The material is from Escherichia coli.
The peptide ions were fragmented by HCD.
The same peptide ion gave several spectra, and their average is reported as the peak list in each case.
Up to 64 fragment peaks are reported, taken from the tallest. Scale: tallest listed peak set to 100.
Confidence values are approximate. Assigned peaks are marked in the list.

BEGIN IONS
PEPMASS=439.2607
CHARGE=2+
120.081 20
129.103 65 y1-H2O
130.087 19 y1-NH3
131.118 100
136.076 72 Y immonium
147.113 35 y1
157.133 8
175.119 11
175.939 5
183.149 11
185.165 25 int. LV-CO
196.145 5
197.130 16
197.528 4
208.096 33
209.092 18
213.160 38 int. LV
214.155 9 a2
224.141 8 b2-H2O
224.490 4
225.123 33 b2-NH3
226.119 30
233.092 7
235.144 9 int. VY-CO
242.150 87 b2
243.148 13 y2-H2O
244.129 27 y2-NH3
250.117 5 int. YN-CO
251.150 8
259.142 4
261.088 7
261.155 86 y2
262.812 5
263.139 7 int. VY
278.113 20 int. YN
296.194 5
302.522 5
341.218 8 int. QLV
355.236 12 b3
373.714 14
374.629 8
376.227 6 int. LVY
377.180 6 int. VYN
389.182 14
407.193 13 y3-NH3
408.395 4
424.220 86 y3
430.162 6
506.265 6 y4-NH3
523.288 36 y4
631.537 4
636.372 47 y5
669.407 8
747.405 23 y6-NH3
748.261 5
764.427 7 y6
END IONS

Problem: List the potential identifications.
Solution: LQLVYNK
Conf.: 0.99

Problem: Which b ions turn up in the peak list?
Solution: b2 and b3.

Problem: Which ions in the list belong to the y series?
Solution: y1, y2, y3, y4, y5 and y6.

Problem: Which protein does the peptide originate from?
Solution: ATP synthase gamma chain (atpG, P0ABA6), residues 261 to 267.